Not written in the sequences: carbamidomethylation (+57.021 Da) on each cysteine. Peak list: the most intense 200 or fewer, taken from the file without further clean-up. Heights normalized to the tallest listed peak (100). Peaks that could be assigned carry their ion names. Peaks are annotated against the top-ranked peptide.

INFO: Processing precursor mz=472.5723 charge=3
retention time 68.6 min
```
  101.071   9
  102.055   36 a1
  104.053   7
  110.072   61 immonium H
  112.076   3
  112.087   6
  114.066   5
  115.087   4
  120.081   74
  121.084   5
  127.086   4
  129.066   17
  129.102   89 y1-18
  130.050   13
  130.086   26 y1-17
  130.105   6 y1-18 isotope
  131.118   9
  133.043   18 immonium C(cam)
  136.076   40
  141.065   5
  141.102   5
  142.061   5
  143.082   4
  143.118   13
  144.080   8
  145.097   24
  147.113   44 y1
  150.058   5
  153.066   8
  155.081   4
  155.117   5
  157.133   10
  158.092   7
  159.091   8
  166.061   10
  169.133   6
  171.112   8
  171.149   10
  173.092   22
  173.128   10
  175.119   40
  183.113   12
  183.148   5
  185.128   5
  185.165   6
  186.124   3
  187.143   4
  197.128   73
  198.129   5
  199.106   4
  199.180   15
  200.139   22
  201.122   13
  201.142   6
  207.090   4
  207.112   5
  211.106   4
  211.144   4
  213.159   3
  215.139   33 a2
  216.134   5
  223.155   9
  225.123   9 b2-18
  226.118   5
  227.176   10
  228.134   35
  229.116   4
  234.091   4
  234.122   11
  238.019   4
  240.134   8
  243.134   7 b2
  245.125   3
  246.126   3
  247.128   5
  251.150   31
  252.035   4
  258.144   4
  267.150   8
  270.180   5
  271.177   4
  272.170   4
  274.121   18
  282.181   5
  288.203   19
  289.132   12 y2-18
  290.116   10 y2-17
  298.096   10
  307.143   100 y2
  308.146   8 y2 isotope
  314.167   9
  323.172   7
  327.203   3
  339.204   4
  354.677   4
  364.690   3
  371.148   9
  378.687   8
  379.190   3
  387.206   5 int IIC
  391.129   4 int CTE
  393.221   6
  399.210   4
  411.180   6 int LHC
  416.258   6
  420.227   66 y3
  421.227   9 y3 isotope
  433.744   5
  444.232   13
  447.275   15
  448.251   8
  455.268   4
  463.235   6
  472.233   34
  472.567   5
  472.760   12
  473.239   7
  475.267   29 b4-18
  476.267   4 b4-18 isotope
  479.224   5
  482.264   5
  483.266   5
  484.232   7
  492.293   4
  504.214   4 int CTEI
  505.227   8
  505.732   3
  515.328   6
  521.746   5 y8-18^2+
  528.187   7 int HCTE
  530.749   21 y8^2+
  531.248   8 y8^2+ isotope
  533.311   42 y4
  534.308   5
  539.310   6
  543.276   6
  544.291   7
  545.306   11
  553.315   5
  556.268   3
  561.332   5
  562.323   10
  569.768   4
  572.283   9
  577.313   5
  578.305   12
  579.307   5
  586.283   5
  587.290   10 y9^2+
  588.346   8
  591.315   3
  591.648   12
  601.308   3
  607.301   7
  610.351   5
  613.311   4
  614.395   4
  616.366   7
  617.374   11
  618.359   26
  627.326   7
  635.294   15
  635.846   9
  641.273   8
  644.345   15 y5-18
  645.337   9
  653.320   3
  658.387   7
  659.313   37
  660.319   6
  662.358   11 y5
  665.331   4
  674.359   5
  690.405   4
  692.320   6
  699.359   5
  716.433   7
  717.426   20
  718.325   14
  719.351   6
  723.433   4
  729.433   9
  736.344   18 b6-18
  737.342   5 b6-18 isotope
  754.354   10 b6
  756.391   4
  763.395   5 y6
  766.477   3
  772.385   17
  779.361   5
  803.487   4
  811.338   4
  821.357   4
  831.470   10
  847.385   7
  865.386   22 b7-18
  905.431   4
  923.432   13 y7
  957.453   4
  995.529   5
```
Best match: EILHCTEIICK
Confidence: 99%
PTMs: only the fixed ones | Formula: C60H102N16O19S2 | Precursor mass error: +0.2 ppm | Explained intensity: 34% | Bonds covered: 9 of 10 | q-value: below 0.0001 | Source protein: ATP-binding cassette sub-family D member 2 (Abcd2, Q61285) | Protein positions: 64-74 | Neutral mass: 1414.695 Da | Order not fixed by the main ion series: E1-I2

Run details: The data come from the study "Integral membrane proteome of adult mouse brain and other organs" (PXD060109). Sample species: Mus musculus. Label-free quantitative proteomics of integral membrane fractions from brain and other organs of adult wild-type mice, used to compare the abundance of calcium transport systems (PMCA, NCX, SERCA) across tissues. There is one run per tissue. Sample details: genotype: wild type; material: skeletal muscle; extract: integral membrane fraction (carbonate-extracted); time: adult. Proteolysis was carried out with trypsin.